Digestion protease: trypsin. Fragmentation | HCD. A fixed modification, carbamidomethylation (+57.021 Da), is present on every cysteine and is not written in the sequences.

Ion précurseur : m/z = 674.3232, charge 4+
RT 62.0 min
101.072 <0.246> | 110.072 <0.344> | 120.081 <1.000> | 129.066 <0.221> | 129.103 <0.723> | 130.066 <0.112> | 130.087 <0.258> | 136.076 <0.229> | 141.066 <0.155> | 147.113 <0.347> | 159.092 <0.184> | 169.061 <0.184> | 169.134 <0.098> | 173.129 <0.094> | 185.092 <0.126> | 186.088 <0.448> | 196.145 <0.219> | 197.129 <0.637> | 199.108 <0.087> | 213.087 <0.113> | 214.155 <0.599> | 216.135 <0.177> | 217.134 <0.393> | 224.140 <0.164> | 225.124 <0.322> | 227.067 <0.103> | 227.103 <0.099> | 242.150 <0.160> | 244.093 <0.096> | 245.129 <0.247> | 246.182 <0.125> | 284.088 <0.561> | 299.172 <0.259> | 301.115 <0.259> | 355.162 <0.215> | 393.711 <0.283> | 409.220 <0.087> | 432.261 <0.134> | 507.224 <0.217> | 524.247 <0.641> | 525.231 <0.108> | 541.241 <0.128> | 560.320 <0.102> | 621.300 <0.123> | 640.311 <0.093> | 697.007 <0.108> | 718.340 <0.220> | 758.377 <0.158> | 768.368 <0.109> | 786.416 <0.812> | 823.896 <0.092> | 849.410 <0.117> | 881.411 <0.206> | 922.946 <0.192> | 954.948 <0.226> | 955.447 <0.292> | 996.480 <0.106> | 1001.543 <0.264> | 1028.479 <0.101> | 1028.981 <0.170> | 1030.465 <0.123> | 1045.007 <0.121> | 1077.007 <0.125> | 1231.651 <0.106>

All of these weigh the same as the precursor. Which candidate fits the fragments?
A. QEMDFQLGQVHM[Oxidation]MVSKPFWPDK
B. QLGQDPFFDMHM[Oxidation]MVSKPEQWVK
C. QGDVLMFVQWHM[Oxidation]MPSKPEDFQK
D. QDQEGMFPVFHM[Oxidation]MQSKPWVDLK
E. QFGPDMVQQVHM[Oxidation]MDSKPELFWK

QLGQDPFFDMHM[Oxidation]MVSKPEQWVK (B). For the b and y ions, the match counts are 1 for A, 17 for B, 3 for C, 4 for D and 1 for E.

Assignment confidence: very likely
Also possible: QLGQDPFFDMHMM[Oxidation]VSKPEQWVK, long shot
Marked peaks, assuming the first:
- y1, 147.113
- y2, 246.182
- y3, 432.261
- y4, 560.320
- y6, 786.416
- y6²⁺, 393.711
- y8, 1001.543
- y10, 1231.651
- y12²⁺, 758.377
- y13²⁺, 823.896
- y14²⁺, 881.411
- y15²⁺, 954.948
- y16²⁺, 1028.479
- y17²⁺, 1077.007
- y17³⁺, 718.340
- b2, 242.150
- b3, 299.172
- y1-H2O, 129.103
- y1-NH3, 130.087
- y14-CH4SO²⁺, 849.410
- y15-CH4SO²⁺, 922.946
- y16-CH4SO²⁺, 996.480
- y17-CH4SO²⁺, 1045.007
- b2-H2O, 224.140
- b2-NH3, 225.124
- b4-H2O, 409.220
- b5-H2O, 524.247
- b5-NH3, 525.231
- b6-H2O, 621.300
- b7-H2O, 768.368
- b9-H2O, 1030.465
- a1, 101.072
- a2, 214.155
- internal DP-CO, 185.092
- internal GQ, 186.088
- internal PE-CO, 199.108
- internal DP, 213.087
- internal SK, 216.135
- internal PF-CO, 217.134
- internal PE, 227.103
- internal QD, 244.093
- internal PF, 245.129
- internal GQD, 301.115
- internal PEQ, 355.162
- internal DPFF, 507.224
- internal PEQW, 541.241
- internal PEQWV, 640.311
- immonium H, 110.072
- immonium F, 120.081
- immonium W, 159.092
- y15²⁺ M+1, 955.447
- y16²⁺ M+1, 1028.981